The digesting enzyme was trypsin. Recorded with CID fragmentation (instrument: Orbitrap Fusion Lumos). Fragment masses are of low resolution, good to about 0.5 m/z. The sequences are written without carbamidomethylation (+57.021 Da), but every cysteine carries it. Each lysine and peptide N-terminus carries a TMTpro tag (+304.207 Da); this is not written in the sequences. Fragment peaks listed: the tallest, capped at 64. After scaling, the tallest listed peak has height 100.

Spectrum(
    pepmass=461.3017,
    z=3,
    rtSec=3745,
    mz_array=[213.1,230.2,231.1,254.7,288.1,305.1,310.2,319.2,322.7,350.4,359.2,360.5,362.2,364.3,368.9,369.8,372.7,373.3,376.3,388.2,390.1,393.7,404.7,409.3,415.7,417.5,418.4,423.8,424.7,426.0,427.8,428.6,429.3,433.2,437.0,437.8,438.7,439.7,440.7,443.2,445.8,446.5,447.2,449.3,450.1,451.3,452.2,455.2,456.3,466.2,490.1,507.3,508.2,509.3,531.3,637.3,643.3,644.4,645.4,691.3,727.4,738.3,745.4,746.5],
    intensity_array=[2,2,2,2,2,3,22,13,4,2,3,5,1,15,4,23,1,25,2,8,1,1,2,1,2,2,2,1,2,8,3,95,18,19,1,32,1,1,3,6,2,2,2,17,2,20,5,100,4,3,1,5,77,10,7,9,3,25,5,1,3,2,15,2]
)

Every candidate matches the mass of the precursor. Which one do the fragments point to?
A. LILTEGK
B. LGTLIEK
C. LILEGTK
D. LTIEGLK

A, i.e. LILTEGK. Totals of matched b and y ions: 12 for A, 2 for B, 8 for C and 2 for D.

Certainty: 98%
Peaks accounted for:
| m/z | ion |
|---|---|
| 455.2 | p-H2O^3 |
| 428.6 | b5-H2O^2 |
| 508.2 | y2 |
| 437.8 | b5^2 |
| 373.3 | b4^2 |
| 644.4 | b3 |
| 369.8 | y4^2 |
| 451.3 | y1 |
| 433.2 | y1-H2O |
| 745.4 | b4 |
| 364.3 | b4-H2O^2 |
| 319.2 | y3^2 |
| 509.3 | y2 13C |
| 637.3 | y3 |
| 531.3 | b2 |
| 452.2 | y1 13C |
| 645.4 | b3 13C |
| 727.4 | b4-H2O |
| 254.7 | y2^2 |
| 746.5 | b4 13C |